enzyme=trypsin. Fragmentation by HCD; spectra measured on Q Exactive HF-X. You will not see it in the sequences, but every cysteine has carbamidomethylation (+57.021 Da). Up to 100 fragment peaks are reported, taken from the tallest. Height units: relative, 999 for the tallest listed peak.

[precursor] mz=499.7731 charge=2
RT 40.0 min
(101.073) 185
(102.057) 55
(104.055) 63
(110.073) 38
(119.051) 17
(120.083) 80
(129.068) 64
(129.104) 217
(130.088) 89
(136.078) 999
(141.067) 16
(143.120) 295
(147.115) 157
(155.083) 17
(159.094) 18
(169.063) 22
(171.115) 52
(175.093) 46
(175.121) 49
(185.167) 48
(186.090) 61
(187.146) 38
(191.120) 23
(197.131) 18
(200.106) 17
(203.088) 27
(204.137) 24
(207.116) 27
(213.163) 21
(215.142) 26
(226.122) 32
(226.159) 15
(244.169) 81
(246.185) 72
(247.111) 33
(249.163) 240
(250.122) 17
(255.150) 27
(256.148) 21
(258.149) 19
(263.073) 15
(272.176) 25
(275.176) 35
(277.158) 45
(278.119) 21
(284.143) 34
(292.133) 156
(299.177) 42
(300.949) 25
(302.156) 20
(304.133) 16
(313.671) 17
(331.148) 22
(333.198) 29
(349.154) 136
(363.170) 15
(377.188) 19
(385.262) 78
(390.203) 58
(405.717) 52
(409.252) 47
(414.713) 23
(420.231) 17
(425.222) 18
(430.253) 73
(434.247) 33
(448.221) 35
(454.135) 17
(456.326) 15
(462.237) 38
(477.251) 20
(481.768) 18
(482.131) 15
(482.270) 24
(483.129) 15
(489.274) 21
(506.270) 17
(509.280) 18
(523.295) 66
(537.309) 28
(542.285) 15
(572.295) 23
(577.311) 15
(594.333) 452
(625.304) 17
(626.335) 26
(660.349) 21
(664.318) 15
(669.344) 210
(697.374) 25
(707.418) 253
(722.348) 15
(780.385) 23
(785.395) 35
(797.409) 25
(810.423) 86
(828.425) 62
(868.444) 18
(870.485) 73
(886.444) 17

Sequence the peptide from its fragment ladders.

The precursor ion at m/z 499.7731 carries charge 2+, so its neutral mass is 997.532 Da.

Start at 19.018 (water plus a proton) and follow the y series from the C-terminus:
y1 147.115: +128.097 = K
y2 246.185: +99.070 = V
y3 409.252: +163.067 = Y
y4 523.295: +114.043 = N
y5 594.333: +71.038 = A
y6 707.418: +113.085 = L/I
y7 870.485: +163.067 = Y
MH+ exceeds the last y ion by 128.05, corresponding to a gap consistent with Q, or A + G

Start at 1.007 (a proton) and follow the b series from the N-terminus:
b? 129.068: +128.061 = a gap consistent with Q, or A + G
b? 292.133: +163.065 = Y

So far the sequence reads <gap 128.061>YLANYVK, with masses in place of the unread parts. L = Leu or Ile.

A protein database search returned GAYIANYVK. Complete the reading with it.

128.061 = GA (calculated 128.059)
Whole peptide: calculated 997.523 Da, measured 997.532.

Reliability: 90%
Peak labels: a2 = 101.073, b2 = 129.068, y1-H2O = 129.104, y1-NH3 = 130.088, imm(Y) = 136.078, y1 = 147.115, int AN = 186.090, y2 = 246.185, int YI-CO = 249.163, int NY-CO = 250.122, int YI = 277.158, int NY = 278.119, b3 = 292.133, int IAN = 299.177, int ANY = 349.154, int NYV = 377.188, y3 = 409.252, y4-NH3 = 506.270, y4 = 523.295, b6-H2O = 572.295, y5-NH3 = 577.311, y5 = 594.333, y6 = 707.418, y7 = 870.485
Further peaks fit a co-eluting peptide: MAQPFSYR, 2+, precursor 500.25. Ions: y1 = 175.121, b2 = 203.088, b3 = 331.148, y3 = 425.222, y5 = 669.344, y6 = 797.409, y7 = 868.444